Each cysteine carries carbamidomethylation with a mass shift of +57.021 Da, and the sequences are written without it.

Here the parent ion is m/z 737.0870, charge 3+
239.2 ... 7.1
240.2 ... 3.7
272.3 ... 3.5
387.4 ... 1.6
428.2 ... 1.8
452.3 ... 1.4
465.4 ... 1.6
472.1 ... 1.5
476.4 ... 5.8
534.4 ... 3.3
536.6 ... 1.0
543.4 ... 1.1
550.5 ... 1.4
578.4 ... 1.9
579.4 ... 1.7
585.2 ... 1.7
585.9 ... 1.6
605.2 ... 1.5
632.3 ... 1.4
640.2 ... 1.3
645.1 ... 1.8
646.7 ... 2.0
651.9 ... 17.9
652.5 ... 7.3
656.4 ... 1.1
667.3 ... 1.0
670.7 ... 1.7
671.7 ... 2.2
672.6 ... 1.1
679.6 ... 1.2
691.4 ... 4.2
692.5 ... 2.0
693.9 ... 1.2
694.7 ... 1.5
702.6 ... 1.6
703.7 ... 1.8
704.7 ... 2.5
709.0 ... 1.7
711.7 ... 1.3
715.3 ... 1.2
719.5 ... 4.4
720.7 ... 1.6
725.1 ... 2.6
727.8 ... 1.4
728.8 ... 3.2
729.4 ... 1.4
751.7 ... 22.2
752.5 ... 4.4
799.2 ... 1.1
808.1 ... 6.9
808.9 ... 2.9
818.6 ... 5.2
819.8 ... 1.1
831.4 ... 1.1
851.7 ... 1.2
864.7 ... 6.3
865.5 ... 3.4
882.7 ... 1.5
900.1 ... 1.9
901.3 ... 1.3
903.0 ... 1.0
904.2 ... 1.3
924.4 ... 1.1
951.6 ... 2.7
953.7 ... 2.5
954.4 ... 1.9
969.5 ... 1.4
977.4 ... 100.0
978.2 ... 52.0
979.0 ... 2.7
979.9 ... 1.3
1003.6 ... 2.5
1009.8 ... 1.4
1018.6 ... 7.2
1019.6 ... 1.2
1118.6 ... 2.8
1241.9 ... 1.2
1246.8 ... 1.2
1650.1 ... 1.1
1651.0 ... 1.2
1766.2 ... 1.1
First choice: QKPGALLPTPIAAPPVDDRPR
Conf.: 99%
Mods: none
Chemical formula: C99H165N29O28
Theoretical neutral mass: 2208.2379 Da
Mass error: +0.6 ppm
Intensity explained: 51%
From protein: Uncharacterized protein (CHLRE_16g656250v5, A8J8G5)
Location: 256-276
Taxon: Chlamydomonas reinhardtii
Peak annotations: y8 = 951.6 | y8++ = 476.4 | y12++ = 652.5 | y14++ +PT = 751.7 | y15++ +L = 808.1 | y16++ +L = 864.7 | y19++ +PGA = 977.4 | y19+++ = 651.9 | b10 = 1003.6 | b2-H2O = 239.2 | b7-NH3 = 691.4 | b7-NH3 isotope = 692.5

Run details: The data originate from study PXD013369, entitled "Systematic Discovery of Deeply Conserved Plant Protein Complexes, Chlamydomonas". The origin of the sample is Chlamydomonas reinhardtii. Recorded for this sample: run type: fraction series; strain: UTEX 2337 (cell wall-less); material: whole cells; extract: nuclear extract (CelLytic PN kit); method: size exclusion fractionation (BioSep-SEC-s4000), Orbitrap Fusion; fraction: 27. The proteins underwent trypsin digestion. Fragments were measured at unit resolution, so match them within 0.5 m/z.